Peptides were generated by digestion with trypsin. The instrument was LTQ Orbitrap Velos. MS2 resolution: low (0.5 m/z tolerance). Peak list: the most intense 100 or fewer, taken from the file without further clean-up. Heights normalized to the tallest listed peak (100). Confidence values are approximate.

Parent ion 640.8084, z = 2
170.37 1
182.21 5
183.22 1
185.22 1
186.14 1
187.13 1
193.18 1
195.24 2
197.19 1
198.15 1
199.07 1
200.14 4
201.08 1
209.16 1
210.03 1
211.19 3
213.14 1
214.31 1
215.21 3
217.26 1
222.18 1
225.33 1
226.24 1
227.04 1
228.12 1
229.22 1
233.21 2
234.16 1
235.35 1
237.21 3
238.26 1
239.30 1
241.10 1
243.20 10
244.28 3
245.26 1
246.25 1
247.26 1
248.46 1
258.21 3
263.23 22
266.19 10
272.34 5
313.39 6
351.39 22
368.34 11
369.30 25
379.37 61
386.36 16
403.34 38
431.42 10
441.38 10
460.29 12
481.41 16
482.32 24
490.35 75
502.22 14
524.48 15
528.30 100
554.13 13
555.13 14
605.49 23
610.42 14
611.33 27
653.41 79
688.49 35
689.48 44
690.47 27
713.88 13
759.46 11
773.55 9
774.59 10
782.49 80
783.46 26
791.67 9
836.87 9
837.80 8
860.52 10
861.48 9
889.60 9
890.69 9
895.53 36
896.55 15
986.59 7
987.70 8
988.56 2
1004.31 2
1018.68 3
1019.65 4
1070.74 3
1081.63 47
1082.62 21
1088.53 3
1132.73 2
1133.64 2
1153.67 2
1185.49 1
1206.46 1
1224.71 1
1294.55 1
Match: QAWLEYSPMR
Conf.: 99%
Calculated monoisotopic mass: 1279.6019 Da | Backbone bonds with an ion: 6 of 9 | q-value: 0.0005 | Order taken from the database: Q1-A2, P8-R10
Peaks accounted for: b2-H2O (182.21), b2 (200.14), b3-H2O (368.34), b3-NH3 (369.30), b3 (386.36), y3 (403.34), b4-H2O (481.41), b4-NH3 (482.32), y4 (490.35), b5-H2O (610.42), b5-NH3 (611.33), y5 (653.41), b6-H2O (773.55), y6 (782.49), y6 iso1 (783.46), b7-H2O (860.52), y7 (895.53), y7 iso1 (896.55), y8 (1081.63), y8 iso1 (1082.62), b9-H2O (1088.53)